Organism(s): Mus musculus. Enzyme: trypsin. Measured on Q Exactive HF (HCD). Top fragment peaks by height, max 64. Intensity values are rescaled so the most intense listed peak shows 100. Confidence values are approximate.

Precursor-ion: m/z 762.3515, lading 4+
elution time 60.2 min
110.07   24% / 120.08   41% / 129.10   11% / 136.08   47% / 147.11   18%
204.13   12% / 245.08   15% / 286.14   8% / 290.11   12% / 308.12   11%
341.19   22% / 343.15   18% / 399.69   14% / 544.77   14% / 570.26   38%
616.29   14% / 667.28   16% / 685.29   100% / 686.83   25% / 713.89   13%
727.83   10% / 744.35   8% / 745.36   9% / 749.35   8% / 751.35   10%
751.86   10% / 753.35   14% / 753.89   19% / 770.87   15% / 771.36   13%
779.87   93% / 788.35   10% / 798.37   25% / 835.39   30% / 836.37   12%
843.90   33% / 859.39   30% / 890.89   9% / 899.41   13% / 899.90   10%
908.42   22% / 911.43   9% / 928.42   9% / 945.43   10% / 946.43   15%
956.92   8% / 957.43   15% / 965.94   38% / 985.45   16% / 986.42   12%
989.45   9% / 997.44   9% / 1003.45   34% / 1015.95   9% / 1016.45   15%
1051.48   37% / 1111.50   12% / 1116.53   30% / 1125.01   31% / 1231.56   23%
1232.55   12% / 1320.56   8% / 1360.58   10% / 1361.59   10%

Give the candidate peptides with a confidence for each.
GSYLTHEASGLDEQGEAREAFLN[Deamidated]GGDGHK
Probability: 0.99
Other possibilities: none in contention

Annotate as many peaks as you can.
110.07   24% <immonium H> / 120.08   41% <immonium F> / 129.10   11% <y1-H2O> / 136.08   47% <immonium Y> / 147.11   18% <y1>
204.13   12% <n/a> / 245.08   15% <internal-DE> / 286.14   8% <internal-GLD> / 290.11   12% <b3-H2O> / 308.12   11% <b3>
341.19   22% <y3> / 343.15   18% <y7++> / 399.69   14% <y8++> / 544.77   14% <n/a> / 570.26   38% <y6>
616.29   14% <b12++> / 667.28   16% <y7-H2O> / 685.29   100% <y7> / 686.83   25% <y13++> / 713.89   13% <n/a>
727.83   10% <n/a> / 744.35   8% <n/a> / 745.36   9% <n/a> / 749.35   8% <n/a> / 751.35   10% <y14++>
751.86   10% <y14++ iso1> / 753.35   14% <n/a> / 753.89   19% <n/a> / 770.87   15% <y15-H2O++> / 771.36   13% <y15-NH3++>
779.87   93% <y15++> / 788.35   10% <b7> / 798.37   25% <y8> / 835.39   30% <y16-NH3++> / 836.37   12% <n/a>
843.90   33% <y16++> / 859.39   30% <b8> / 890.89   9% <n/a> / 899.41   13% <y17-H2O++> / 899.90   10% <y17-NH3++>
908.42   22% <y17++> / 911.43   9% <n/a> / 928.42   9% <b9-H2O> / 945.43   10% <y9> / 946.43   15% <b9>
956.92   8% <y18-H2O++> / 957.43   15% <y18-NH3++> / 965.94   38% <y18++> / 985.45   16% <b10-H2O> / 986.42   12% <n/a>
989.45   9% <n/a> / 997.44   9% <n/a> / 1003.45   34% <b10> / 1015.95   9% <b19++> / 1016.45   15% <b19++ iso1>
1051.48   37% <b20++> / 1111.50   12% <n/a> / 1116.53   30% <b11> / 1125.01   31% <b21++> / 1231.56   23% <b12>
1232.55   12% <n/a> / 1320.56   8% <n/a> / 1360.58   10% <n/a> / 1361.59   10% <n/a>

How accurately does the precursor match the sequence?
m/z calculated: 762.3498. Resulting error: +2.2 ppm.

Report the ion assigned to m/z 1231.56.
Assignment for m/z 1231.56: b12, i.e. the first 12 residues (GSYLTHEASGLD), charge 1+.

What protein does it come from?
Cell adhesion molecule 4 (Cadm4, Q8R464), residues 353 to 381.